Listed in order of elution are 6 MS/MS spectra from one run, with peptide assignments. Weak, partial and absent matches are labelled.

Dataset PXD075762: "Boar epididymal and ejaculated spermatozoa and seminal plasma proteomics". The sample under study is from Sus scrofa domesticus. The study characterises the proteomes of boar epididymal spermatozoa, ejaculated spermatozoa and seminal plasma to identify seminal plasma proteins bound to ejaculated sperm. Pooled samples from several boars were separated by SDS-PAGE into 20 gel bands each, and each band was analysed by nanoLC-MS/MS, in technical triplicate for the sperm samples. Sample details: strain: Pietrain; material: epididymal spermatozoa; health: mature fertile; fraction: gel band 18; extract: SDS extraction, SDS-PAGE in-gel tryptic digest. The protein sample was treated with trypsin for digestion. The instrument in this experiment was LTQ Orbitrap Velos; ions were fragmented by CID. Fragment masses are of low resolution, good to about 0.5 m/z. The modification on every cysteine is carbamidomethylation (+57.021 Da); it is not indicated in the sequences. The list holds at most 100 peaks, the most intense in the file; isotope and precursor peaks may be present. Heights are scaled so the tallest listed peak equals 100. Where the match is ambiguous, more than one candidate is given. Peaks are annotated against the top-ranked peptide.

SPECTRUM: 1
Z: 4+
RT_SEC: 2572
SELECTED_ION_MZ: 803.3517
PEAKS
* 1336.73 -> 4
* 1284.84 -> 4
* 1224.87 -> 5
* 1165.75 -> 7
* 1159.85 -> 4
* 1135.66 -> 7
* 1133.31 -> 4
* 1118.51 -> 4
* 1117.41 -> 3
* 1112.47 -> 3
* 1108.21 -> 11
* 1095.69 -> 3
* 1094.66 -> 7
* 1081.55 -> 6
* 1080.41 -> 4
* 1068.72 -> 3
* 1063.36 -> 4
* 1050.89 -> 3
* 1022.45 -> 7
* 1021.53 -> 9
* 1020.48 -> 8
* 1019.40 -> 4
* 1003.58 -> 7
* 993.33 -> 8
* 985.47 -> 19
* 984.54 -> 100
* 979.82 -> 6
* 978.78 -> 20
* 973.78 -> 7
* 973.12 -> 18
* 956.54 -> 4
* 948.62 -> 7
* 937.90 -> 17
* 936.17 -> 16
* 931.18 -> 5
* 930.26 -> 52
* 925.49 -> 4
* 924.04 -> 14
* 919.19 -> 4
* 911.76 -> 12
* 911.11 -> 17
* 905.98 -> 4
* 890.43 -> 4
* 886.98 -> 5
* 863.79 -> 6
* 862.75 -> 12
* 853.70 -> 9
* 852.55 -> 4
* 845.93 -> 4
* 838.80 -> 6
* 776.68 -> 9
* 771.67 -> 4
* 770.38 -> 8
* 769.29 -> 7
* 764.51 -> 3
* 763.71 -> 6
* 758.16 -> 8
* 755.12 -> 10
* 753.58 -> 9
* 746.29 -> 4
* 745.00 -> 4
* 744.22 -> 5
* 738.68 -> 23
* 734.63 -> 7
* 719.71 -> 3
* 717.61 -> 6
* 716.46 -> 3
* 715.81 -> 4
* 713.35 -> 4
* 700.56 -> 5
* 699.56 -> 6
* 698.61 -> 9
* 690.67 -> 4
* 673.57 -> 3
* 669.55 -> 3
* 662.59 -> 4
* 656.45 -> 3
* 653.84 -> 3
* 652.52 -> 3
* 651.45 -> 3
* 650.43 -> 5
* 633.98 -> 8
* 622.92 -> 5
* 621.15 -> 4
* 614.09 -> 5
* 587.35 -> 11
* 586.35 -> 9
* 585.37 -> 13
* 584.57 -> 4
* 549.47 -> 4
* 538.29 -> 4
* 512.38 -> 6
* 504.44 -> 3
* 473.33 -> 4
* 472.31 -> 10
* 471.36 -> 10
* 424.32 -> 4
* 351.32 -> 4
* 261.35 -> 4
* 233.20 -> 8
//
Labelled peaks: 984.54 (y25^3+ or y16-18^2+), 738.68 (y18^3+), 973.12 (b17^2+), 911.11 (y23^3+), 862.75 (y14^2+), 633.98 (y10^2+), 233.20 (a2), 538.29 (b5), 424.32 (b3)
Leading candidate: FIYGGCQGNNNNFQSENVCKDICSQ[+0.9840]KK
Confidence: 50%
Close rivals: FIYGGCQGNN[+0.9840]NNFQSENVCKDICSQKK (5%); FIYGGCQGN[+0.9840]NNNFQSENVCKDICSQKK (5%)

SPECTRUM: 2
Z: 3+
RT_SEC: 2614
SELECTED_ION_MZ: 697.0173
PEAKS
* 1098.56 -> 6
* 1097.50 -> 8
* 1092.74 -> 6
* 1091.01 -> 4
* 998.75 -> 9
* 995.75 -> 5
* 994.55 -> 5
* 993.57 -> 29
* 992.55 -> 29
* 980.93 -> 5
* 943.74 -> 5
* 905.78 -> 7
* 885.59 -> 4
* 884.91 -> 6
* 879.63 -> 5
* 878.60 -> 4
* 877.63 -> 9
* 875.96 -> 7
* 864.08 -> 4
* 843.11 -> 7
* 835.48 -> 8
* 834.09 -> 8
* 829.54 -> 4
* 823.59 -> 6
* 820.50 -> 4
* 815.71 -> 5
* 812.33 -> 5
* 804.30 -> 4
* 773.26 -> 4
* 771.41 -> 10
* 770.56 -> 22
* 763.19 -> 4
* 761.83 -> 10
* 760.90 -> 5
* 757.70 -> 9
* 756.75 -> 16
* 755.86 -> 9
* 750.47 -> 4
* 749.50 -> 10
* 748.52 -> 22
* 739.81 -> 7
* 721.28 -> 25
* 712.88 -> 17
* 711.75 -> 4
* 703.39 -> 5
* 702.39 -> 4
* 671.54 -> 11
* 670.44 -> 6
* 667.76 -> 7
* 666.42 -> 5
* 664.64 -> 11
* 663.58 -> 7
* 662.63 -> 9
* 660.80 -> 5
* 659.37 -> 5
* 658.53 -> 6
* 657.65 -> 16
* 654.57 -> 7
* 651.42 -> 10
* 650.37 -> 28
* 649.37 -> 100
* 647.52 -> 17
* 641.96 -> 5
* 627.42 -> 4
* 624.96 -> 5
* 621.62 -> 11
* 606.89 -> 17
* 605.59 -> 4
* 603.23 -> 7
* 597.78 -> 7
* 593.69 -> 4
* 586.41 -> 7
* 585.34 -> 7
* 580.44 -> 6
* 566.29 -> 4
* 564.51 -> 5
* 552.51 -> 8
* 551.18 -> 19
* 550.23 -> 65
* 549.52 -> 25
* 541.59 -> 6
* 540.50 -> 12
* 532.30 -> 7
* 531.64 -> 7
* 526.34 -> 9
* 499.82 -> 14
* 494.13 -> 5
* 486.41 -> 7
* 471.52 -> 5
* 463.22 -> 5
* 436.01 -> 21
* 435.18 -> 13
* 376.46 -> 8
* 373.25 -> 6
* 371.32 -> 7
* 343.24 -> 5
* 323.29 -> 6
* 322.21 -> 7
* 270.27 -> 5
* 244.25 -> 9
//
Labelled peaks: 649.37 (y5), 550.23 (y4), 992.55 (y8), 650.37 (y5 isotope), 721.28 (b12^2+), 549.52 (b9^2+), 770.56 (b13^2+), 748.52 (y6), 436.01 (b7^2+), 551.18 (y4 isotope), 606.89 (b10^2+), 499.82 (b8^2+), 435.18 (y3), 540.50 (b9-18^2+), 671.54 (b11^2+), 749.50 (y6 isotope), 877.63 (y7), 526.34 (b4), 1097.50 (b9), 322.21 (y2), 532.30 (y4-18), 1098.56 (b9 isotope), 270.27 (b2), 878.60 (y7 isotope), 627.42 (b5)
Leading candidate: RLQQTQN[+0.9840]QVDEVVDIM[+15.9949]R
Confidence: 40%
Close rivals: RLQQTQ[+0.9840]NQVDEVVDIM[+15.9949]R (30%); RLQQTQNQ[+0.9840]VDEVVDIM[+15.9949]R (15%); RLQ[+0.9840]QTQNQVDEVVDIM[+15.9949]R (5%)

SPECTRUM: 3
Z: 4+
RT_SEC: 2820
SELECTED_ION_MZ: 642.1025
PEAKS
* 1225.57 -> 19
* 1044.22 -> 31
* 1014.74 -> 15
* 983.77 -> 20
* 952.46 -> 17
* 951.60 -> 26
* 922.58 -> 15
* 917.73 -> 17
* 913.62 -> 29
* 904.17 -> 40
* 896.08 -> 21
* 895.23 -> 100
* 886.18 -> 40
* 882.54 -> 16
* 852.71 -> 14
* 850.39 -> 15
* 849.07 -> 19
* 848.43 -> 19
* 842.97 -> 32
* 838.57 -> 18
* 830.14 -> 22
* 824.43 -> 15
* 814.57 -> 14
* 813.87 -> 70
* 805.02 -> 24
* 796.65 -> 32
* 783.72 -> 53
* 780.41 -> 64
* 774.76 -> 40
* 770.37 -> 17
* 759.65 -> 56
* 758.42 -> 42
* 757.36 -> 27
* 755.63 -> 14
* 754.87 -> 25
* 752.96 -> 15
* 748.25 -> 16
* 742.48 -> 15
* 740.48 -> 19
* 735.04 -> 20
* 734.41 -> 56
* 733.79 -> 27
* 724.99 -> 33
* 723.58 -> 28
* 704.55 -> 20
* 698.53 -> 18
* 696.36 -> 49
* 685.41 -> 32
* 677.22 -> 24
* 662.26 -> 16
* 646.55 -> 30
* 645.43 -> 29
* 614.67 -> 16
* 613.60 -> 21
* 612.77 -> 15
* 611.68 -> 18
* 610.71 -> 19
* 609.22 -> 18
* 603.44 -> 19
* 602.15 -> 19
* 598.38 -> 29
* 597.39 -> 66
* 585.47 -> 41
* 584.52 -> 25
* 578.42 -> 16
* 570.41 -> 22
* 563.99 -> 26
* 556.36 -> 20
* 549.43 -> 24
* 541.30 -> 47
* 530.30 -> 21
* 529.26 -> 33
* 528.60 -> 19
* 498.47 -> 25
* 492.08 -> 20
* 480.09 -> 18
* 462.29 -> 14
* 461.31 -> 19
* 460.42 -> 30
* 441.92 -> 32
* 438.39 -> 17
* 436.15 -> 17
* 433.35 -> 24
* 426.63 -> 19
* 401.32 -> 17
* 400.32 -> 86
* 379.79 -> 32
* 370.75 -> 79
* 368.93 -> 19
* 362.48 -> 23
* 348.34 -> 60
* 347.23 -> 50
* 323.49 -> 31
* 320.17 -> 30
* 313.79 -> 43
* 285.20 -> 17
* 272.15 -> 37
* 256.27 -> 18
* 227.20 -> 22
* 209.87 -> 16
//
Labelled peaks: 895.23 (y15^2+), 400.32 (y3), 370.75 (y6^2+), 813.87 (y14^2+), 734.41 (y19^3+), 541.30 (y9^2+), 313.79 (y5^2+), 758.42 (b7-18), 272.15 (y2), 529.26 (y4), 441.92 (y11^3+), 1044.22 (y18^2+), 645.43 (b6-18), 951.60 (y16^2+), 740.48 (y6), 848.43 (b15^2+), 401.32 (y3 isotope), 662.26 (y11^2+), 742.48 (b13^2+)
Leading candidate: QVHIGQLYSTDKLVIENPEKPR as its M+1 isotope
Confidence: 99%
Bond coverage: 13 of 21
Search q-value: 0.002
From protein: LYR motif containing 4 (LYRM4, A0A4X1SKN3)
Taxon: Sus scrofa

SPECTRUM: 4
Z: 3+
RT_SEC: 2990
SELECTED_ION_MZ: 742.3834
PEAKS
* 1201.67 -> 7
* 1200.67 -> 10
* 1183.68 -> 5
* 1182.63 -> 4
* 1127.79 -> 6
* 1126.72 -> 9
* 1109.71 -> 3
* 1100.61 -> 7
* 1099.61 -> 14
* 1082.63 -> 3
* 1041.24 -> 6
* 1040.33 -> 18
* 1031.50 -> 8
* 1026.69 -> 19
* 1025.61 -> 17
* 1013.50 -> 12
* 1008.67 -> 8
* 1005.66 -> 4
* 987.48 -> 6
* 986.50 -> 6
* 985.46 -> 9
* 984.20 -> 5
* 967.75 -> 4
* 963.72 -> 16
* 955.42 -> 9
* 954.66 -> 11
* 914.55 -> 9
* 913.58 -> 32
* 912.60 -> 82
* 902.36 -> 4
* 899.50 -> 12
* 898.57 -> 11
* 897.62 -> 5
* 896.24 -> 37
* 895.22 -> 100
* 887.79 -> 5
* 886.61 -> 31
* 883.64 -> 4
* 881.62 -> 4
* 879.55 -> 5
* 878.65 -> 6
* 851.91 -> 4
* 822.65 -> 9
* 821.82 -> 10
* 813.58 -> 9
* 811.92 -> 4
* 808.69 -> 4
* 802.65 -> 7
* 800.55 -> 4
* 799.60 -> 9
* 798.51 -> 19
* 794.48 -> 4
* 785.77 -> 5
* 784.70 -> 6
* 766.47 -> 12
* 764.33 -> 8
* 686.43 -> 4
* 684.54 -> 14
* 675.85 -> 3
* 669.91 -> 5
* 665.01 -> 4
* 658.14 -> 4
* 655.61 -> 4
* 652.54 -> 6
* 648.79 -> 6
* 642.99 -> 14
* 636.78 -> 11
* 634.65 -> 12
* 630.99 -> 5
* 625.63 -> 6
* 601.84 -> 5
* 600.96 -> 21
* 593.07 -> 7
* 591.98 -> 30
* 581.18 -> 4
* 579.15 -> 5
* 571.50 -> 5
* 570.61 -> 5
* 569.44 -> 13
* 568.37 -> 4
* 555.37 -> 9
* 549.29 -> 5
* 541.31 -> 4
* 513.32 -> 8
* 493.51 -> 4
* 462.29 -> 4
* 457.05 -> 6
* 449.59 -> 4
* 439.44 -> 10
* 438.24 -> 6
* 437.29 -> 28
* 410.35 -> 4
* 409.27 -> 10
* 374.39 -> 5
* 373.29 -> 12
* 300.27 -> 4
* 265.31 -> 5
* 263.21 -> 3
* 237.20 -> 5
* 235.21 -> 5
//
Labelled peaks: 895.22 (b15^2+), 886.61 (b15-18^2+), 591.98 (b10-18^2+), 600.96 (b10^2+), 1040.33 (b18^2+), 1025.61 (y9), 684.54 (b6), 766.47 (y7-17), 821.82 (b14^2+), 1200.67 (b10), 985.46 (b8), 555.37 (b5), 513.32 (y9^2+), 1201.67 (b10 isotope), 986.50 (b8 isotope), 897.62 (y8)
Leading candidate: LTQVIEN[+0.9840]WTNQNLSFAAFK
Confidence: 40%
Close rivals: LTQVIENWTN[+0.9840]QNLSFAAFK (20%)

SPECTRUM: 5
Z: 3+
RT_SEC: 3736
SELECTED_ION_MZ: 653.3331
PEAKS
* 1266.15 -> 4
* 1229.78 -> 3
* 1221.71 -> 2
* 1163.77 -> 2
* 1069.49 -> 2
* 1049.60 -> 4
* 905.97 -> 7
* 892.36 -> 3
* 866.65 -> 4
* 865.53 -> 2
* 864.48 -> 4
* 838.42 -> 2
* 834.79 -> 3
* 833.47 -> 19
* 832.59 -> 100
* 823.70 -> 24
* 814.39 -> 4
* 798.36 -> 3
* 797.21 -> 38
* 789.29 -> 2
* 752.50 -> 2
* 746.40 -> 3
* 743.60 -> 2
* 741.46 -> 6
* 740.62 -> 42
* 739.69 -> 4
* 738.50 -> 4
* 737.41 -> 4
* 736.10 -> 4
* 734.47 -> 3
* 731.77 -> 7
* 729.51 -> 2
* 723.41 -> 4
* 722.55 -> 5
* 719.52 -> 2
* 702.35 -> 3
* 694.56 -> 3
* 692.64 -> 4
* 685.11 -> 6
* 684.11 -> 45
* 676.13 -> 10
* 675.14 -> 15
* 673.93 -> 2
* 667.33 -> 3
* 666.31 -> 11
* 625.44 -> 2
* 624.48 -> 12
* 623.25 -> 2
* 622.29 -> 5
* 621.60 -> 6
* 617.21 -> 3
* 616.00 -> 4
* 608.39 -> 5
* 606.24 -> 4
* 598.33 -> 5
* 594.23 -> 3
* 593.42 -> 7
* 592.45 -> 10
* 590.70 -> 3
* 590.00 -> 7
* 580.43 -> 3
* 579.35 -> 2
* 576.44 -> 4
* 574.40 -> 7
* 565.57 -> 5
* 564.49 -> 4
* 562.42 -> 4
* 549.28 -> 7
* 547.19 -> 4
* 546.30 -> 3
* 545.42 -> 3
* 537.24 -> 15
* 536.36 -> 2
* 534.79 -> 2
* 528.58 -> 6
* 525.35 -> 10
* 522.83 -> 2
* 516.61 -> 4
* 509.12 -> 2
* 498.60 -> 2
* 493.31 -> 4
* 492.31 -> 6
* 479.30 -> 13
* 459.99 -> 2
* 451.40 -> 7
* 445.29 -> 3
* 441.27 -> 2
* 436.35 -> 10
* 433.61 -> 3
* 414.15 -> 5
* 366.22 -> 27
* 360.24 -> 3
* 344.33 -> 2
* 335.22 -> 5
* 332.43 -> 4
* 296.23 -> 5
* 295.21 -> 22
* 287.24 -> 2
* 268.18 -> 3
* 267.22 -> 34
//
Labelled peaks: 832.59 (y14^2+), 684.11 (y11^2+), 740.62 (y12^2+), 797.21 (y13^2+), 267.22 (a2), 366.22 (b3), 823.70 (y14-18^2+), 295.21 (b2), 675.14 (y11-18^2+), 537.24 (y4), 479.30 (b4), 624.48 (y10-18^2+), 666.31 (y5), 436.35 (y3), 525.35 (y8-18^2+), 592.45 (b5), 905.97 (y15^2+), 574.40 (b5-18), 335.22 (y2), 737.41 (y6), 667.33 (y5 isotope), 1221.71 (b10)
Leading candidate: FFALLTPTW[+15.9949]KAETTCR
Confidence: 55%
Close rivals: FFALLTP[+15.9949]TWKAETTCR (15%)

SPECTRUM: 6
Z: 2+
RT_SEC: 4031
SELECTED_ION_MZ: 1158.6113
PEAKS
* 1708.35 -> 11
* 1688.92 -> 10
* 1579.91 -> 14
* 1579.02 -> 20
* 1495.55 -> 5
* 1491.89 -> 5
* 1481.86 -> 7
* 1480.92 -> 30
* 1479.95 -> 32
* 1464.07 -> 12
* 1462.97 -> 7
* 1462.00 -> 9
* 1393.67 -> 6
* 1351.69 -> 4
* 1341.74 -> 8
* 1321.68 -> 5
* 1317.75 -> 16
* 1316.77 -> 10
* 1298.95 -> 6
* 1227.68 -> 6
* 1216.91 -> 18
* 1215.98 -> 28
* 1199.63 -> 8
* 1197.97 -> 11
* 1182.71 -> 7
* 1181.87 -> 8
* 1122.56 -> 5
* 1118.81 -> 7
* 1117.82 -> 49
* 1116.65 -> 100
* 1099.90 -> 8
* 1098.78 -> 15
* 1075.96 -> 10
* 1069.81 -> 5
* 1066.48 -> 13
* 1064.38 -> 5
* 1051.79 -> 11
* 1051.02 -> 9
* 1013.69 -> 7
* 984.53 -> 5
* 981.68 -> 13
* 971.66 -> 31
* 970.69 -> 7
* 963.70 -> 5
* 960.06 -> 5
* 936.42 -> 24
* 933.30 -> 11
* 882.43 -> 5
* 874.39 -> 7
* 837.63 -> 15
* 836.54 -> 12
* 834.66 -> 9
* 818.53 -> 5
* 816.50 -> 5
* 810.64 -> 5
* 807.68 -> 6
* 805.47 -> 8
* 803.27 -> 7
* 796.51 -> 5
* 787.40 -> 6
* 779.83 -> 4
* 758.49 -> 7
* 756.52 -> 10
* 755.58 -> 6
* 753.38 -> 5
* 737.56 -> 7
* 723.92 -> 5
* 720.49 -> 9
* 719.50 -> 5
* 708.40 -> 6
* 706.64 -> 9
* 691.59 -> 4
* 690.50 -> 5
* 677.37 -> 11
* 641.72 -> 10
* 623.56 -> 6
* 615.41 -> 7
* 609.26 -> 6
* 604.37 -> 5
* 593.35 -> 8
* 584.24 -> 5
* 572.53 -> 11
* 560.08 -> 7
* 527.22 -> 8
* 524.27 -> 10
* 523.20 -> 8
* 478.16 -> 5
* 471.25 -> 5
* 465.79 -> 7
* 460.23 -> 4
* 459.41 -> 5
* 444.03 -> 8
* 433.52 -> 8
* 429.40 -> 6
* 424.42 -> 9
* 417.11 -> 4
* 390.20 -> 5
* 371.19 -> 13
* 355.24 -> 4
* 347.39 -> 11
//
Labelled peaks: 1116.65 (y10), 1117.82 (y10 isotope), 1479.95 (y13), 1480.92 (y13 isotope), 1215.98 (y11), 1579.02 (y14), 1216.91 (y11 isotope), 1098.78 (y10-18 or y19-18^2+), 1579.91 (y14 isotope), 981.68 (b8-18), 836.54 (b7), 347.39 (a3), 1316.77 (y12), 720.49 (b6-17), 1462.00 (y13-18), 834.66 (b14^2+), 1199.63 (b10), 737.56 (b6), 429.40 (y4-17), 609.26 (b5), 1298.95 (y12-18), 719.50 (b6-18), 816.50 (y8-17), 818.53 (b7-18)
Leading candidate: TLCSFQVYTVPWKGTTSLVK as its M+1 isotope
Confidence: 99%
Bond coverage: 7 of 19
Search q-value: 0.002